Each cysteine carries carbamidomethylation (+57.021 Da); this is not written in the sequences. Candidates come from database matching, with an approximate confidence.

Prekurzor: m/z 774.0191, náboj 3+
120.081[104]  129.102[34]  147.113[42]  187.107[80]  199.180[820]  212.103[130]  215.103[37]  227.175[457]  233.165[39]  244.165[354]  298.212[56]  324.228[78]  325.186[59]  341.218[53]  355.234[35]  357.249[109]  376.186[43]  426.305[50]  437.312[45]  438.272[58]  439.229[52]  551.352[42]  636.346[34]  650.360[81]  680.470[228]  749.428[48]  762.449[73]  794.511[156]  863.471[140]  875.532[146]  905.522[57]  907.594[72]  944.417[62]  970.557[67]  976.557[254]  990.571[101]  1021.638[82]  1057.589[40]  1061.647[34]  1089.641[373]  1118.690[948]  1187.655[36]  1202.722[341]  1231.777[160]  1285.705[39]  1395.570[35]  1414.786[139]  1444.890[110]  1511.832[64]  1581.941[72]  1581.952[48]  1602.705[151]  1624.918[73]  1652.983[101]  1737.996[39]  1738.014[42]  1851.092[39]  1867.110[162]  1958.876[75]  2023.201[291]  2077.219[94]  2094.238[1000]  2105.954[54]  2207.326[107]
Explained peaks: no assignments
Putative IDs: no reliable match
Observed mass: 2319.035 Da

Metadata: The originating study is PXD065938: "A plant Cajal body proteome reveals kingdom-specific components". The sample material stems from Nicotiana benthamiana. Sample details: material: leaf nuclear fractions and isolated Cajal bodies; extract: fluorescence-activated sorted nuclei and particles, crosslink reversed; method: label-free, Orbitrap Exploris 480, top20 HCD; pooled peak list. Enzymatic digestion was performed using trypsin. The software merged each recognised isotope cluster into one peak at charge 1.